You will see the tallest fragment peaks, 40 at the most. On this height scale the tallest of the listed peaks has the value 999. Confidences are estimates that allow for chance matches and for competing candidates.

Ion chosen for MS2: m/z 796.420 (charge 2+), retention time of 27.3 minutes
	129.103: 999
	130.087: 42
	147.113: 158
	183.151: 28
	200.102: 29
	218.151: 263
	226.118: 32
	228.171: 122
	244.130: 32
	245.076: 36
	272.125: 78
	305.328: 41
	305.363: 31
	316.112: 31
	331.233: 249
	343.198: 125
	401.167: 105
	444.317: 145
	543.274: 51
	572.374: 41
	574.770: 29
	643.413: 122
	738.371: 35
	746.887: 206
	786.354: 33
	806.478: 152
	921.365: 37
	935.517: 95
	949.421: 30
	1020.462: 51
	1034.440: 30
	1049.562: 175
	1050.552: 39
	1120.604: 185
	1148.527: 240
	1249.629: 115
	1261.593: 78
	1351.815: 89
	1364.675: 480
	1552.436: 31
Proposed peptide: VKDEANEYAQILAK 99%
Calculated mass: 1590.8253 Da
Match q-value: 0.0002
Source protein: 40S ribosomal protein S6 (BJF96_g298, A0A366NXJ3)
Position in protein: 204-217
Species: Verticillium dahliae
Measured neutral mass: 1590.825 Da
Residues whose order the peaks leave open: none
Peak assignments: 147.113 = y1 +K; 218.151 = y2 +A; 331.233 = y3 +L; 444.317 = y4 +I; 572.374 = y5 +Q; 643.413 = y6 +A; 806.478 = y7 +Y; 935.517 = y8 +E; 1049.562 = y9 +N; 1120.604 = y10 +A; 1249.629 = y11 +E; 1364.675 = y12 +D; 746.887 = y13++ +K; 228.171 = b2 +VK; 343.198 = b3 +D; 543.274 = b5 +EA; 786.354 = b7 +NE; 949.421 = b8 +Y; 1020.462 = b9 +A; 1148.527 = b10 +Q; 574.770 = b10++; 1261.593 = b11 +I; 129.103 = y1-H2O; 130.087 = y1-NH3; 738.371 = y13-NH3++; 200.102 = int AQ; 244.130 = int KD; 245.076 = int DE; 316.112 = int DEA

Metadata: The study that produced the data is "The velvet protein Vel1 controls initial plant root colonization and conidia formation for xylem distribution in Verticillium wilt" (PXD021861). Organism of origin: Verticillium dahliae JR2. The digesting enzyme was trypsin. Tandem mass spectra were obtained on Q Exactive HF by means of HCD fragmentation.